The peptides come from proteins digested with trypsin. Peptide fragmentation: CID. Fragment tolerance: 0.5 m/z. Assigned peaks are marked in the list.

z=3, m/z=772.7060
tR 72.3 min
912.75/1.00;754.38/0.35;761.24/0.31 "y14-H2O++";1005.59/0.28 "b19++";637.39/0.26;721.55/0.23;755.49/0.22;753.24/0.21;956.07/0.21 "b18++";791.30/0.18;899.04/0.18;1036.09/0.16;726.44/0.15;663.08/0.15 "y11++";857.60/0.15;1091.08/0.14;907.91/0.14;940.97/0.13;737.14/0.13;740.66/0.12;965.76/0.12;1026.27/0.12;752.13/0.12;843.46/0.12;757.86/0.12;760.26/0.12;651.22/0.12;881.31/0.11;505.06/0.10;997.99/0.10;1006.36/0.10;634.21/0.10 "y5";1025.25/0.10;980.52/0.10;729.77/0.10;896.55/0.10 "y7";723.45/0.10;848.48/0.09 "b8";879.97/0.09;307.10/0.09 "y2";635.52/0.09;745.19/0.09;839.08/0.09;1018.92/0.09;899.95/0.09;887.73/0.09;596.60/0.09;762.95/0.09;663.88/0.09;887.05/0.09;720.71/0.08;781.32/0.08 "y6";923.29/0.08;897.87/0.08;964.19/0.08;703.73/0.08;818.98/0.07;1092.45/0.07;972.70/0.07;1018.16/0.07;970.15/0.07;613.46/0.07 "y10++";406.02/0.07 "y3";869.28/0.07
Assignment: VQITGDYASGVTVEDFEVVC[+57.0215]K [firm]
Mods: carbamidomethylation on C20
Molecular formula: C101H158N24O36S
Precursor error: -1.3 ppm
Explained intensity: 18%
Backbone bonds with an ion: 8 of 20
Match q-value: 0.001
Precursor neutral mass: 2315.096 Da
Order taken from the database: V1-A8, S9-G10, T12-E14, E17-V18, C20-K21